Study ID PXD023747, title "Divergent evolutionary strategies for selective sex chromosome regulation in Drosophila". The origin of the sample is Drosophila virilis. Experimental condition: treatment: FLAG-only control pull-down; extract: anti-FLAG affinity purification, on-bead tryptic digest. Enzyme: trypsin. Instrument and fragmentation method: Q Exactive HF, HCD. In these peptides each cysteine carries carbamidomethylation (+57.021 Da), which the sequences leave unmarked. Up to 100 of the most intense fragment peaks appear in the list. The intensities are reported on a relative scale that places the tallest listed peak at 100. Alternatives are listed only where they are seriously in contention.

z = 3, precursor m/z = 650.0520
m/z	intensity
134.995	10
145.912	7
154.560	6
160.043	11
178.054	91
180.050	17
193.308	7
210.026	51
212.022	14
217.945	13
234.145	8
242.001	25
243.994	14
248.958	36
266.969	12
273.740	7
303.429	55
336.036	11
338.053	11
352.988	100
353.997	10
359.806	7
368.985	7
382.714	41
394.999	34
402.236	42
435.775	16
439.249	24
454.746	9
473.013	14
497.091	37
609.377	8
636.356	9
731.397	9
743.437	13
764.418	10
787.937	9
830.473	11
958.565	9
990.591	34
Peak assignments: y_2 = 234.145 | b_7^2 = 382.714 | y_4 = 402.236 | b_8^2 = 439.249 | b_11^2 = 609.377 | b_6 = 636.356 | y_7 = 731.397 | b_7 = 764.418 | y_8 = 830.473 | y_9 = 958.565 | b_9 = 990.591
Ranked matches:
1. ARAHSIQIIKVESIPASK | fairly high, 90%
Mods: none; Molecular formula: C86H150N26O25; Calculated monoisotopic mass: 1947.1265 Da; Error: +3.9 ppm; Share of listed intensity explained: 24%; Protein's organism: Drosophila virilis; Observed mass: 1947.134 Da; Stretches of unproven order: A1-I6, E12-I14, P15-A16, S17-K18